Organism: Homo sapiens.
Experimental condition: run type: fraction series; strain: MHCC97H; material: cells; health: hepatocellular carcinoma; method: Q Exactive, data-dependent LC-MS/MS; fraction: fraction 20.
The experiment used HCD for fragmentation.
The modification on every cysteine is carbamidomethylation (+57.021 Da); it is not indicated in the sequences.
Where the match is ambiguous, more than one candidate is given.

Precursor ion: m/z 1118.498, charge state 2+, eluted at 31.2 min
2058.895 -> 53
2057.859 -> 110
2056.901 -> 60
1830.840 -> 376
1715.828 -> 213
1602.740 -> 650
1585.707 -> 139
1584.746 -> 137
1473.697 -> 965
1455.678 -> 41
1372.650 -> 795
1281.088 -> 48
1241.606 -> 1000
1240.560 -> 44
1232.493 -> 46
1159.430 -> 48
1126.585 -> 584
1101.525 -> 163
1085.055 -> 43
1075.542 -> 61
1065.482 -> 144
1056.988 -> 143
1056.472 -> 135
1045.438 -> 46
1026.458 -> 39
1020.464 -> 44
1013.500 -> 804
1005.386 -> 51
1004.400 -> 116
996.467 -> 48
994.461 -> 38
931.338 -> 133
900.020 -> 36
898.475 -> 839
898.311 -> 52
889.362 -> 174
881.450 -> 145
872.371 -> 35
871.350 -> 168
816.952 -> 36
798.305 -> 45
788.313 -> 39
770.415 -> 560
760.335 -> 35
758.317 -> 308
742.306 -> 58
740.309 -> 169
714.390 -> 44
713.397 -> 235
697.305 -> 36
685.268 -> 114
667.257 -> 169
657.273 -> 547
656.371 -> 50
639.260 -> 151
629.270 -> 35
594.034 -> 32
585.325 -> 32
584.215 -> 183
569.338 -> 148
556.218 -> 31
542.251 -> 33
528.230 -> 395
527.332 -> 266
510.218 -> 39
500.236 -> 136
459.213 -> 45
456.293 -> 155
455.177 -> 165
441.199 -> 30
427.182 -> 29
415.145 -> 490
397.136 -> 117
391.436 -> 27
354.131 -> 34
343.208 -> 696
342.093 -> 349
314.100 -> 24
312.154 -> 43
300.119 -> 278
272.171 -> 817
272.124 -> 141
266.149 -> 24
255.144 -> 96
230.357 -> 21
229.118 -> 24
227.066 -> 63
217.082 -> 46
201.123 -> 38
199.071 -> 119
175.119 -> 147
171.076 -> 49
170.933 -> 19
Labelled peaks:
y12	1241.61
y14	1473.70
y9	898.48
y2	272.17
y10	1013.50
y13	1372.65
y3	343.21
y15	1602.74
y11	1126.59
y8	770.42
y17	1830.84
y5	527.33
y7	713.40
y16	1715.83
y4	456.29
y1	175.12
y9-NH3	881.45
y15-NH3	1585.71
y15-H2O	1584.75
internal-DT-H2O	199.07
y2-NH3	255.14
y6	656.37
y10-NH3	996.47
internal-DT	217.08
y14-H2O	1455.68
internal-DL-CO	201.12
internal-DL	229.12
ID: [+42.0106]-M[+15.9949]DTDLETMDLDQGGEALAPR - highly likely, 90%
Formula: C90H146N24O38S2
Monoisotopic mass: 2234.9671 Da
Share of listed intensity explained: 60%
From protein: U5 small nuclear ribonucleoprotein 200 kDa helicase (SNRNP200, O75643)
Location: 387-406
Organism: Homo sapiens
Observed mass: 2234.981 Da